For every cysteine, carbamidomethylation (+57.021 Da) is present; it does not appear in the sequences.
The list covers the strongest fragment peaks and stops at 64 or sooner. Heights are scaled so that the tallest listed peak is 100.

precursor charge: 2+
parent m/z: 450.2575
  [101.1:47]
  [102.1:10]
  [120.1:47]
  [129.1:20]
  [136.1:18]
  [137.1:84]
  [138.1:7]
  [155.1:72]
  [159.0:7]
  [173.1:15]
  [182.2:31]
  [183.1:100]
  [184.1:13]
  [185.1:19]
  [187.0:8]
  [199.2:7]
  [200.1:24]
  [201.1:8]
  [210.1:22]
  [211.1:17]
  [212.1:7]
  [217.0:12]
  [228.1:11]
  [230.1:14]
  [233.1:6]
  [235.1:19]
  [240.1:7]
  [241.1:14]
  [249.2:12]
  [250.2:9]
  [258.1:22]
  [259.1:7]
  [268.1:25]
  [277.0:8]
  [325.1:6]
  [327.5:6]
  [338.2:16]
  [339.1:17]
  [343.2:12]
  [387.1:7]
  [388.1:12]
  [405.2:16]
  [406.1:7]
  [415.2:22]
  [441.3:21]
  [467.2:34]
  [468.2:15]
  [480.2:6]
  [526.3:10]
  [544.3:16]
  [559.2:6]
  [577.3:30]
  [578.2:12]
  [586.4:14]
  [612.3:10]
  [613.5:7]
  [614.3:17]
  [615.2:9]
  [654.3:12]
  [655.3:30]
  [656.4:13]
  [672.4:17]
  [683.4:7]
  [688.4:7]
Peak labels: 155.1 is y1; 268.1 is y2; 415.2 is y3; 544.3 is y4; 672.4 is y5; 228.1 is b2; 137.1 is y1-H2O; 526.3 is y4-H2O; 654.3 is y5-H2O; 655.3 is y5-NH3; 210.1 is b2-H2O; 338.2 is b3-H2O; 339.1 is b3-NH3; 467.2 is b4-H2O; 614.3 is b5-H2O; 101.1 is a1; 200.1 is a2; 441.3 is precursor-H2O(2+); 120.1 is imm(F); 656.4 is y5-NH3 M+1
Match: QVQEFLK(+8)
Confidence: 99%
Calculated monoisotopic mass: 898.5004 Da
Precursor mass error: +0.1 ppm
Explained intensity: 48%
Bonds covered: 5 of 6
Protein match: Protein disulfide-isomerase A4 (PDIA4, P13667)
Taxon: Homo sapiens
Precursor neutral mass: 898.500 Da
Residues whose order the peaks leave open: Q1-V2

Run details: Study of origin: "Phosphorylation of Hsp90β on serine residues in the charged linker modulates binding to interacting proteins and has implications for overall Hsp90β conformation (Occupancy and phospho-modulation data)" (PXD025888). Species sampled: Homo sapiens. MS instrument: Orbitrap Fusion. Low-resolution MS/MS; allow 0.5 m/z on fragment masses.